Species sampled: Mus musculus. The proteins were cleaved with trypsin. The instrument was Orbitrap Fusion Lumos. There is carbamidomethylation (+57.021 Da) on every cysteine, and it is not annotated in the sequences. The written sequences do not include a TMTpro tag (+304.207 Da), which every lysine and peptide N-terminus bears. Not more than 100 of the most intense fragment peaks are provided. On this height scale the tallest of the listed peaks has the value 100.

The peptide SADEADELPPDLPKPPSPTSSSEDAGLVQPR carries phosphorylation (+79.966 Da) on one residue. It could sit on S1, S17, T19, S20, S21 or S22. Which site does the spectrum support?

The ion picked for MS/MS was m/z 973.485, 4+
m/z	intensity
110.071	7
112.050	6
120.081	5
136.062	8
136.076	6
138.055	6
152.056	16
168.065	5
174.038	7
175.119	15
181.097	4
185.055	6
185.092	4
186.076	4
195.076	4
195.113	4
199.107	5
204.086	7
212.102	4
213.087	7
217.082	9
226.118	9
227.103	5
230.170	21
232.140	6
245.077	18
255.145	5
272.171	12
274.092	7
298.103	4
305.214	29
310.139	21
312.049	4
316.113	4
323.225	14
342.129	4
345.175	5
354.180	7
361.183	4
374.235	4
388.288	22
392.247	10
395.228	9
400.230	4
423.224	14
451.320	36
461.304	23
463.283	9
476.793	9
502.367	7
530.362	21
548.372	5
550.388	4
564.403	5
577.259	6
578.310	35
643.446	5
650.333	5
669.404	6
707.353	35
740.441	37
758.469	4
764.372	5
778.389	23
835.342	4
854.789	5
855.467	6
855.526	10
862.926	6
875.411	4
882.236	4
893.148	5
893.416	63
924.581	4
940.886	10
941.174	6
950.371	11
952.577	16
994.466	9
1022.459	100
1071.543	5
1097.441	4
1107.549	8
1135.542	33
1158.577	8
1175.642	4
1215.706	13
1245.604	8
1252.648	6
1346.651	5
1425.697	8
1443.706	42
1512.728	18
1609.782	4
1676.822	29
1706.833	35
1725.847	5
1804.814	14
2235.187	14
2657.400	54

The modification is assigned to S17: SADEADELPPDLPKPPS[Phospho]PTSSSEDAGLVQPR. y13 at 1346.651 and y14 at 1443.706 can be matched with the modification on S17, but not with it on T19. y12 at 1245.604, y13 at 1346.651 and y14 at 1443.706 can be matched with the modification on S17, but not with it on S20. The signal assigned to y12 at 1245.604, y13 at 1346.651 and y14 at 1443.706 is compatible with S17 and not with S21.

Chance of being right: 99%
Fragment matches:
175.119 y1
181.097 int PT-H2O
185.092 int PD-CO
195.113 int PP
199.107 int PT
213.087 int PD
217.082 int SE
226.118 int QP
245.077 int DE
255.145 y2-NH3
272.171 y2
298.103 int ADE-H2O
305.214 tag ion
310.139 int PPD
316.113 int ADE
392.247 b1
400.230 y3
423.224 int LPPD
463.283 b2
502.367 int PK-CO
530.362 int PK
578.310 b3
643.446 int LPK
669.404 y6
707.353 b4
740.441 y7
758.469 int DLPK
778.389 b5
855.467 y8
855.526 int PDLPK
875.411 b6-H2O
893.416 b6
952.577 int PPDLPK
994.466 a7
1022.459 b7
1071.543 y10
1107.549 a8
1135.542 b8
1158.577 y11
1245.604 y12
1346.651 y13
1425.697 y14-H2O
1443.706 y14
1512.728 y15-H3PO4
1609.782 y16-H3PO4
1706.833 y17-H3PO4
1804.814 y17